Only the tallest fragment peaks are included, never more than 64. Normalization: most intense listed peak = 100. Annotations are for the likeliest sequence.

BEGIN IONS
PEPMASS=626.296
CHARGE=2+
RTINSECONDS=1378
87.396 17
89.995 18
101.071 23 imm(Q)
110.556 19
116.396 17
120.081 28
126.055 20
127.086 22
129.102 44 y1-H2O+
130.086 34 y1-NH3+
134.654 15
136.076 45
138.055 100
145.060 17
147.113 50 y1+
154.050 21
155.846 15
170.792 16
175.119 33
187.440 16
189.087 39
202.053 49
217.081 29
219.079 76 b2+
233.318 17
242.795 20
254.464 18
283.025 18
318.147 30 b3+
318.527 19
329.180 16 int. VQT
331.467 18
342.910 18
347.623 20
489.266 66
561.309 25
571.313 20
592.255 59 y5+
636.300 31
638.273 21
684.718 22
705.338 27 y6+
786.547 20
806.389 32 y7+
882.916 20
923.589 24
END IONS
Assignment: AM[+15.9949]VQTISDQDK [very high, 99%]
Matched intensity: 30%
Cleavages seen: 6 of 10
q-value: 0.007
Source protein: Tetraspanin (CD81, A0A671U7Q3)
Neutral mass: 1250.577 Da
Order not shown by the fragments: A1-M2, S7-D10

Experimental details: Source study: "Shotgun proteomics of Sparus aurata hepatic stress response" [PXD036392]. Source organism: Sparus aurata. Proteins were proteolysed with trypsin. Acquisition was done on Q Exactive.